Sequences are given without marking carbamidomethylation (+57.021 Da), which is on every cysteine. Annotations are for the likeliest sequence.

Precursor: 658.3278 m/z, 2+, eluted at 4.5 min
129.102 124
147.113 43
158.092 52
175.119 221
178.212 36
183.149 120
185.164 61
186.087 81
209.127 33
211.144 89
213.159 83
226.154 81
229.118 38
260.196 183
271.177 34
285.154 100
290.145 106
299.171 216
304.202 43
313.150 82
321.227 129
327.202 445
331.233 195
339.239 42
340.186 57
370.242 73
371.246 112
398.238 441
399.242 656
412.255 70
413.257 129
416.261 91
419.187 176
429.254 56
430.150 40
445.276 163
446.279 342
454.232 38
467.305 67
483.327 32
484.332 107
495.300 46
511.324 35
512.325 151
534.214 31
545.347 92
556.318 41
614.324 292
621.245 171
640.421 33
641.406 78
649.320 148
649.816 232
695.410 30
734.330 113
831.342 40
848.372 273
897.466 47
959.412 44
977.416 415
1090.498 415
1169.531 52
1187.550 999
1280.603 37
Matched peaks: y1 +R (175.119), y2 +D (290.145), y3 +E (419.187), y4 +D (534.214), y5 +S (621.245), y6 +L (734.330), y7 +N (848.372), y8 +E (977.416), y9 +L (1090.498), y10 +P (1187.550), b2 +KP (226.154), b3 +L (339.239), b6 +ENL (695.410), b8 +SD (897.466), y1-NH3 (158.092), y7-NH3 (831.342), y8-H2O (959.412), y10-H2O (1169.531), b2-NH3 (209.127), b3-H2O (321.227), prec-H2O++ (649.320), prec-NH3++ (649.816), int(PL-CO) (183.149), int(PL) (211.144), int(PLE) (340.186), int(PLEN) (454.232)
Sequences that fit:
1. KPLENLSDEDR	0.99
Modified residues: none
Elemental formula: C54H90N16O22
Calculated monoisotopic mass: 1314.6416 Da
Error: -0.4 ppm
Share of listed intensity explained: 46%
Bonds covered: 10 of 10
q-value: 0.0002
Stretches of unproven order: none

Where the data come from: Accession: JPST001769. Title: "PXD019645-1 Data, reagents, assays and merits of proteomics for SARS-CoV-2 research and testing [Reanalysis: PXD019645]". Protease for the digest: trypsin. Spectrometer: Orbitrap Fusion Lumos.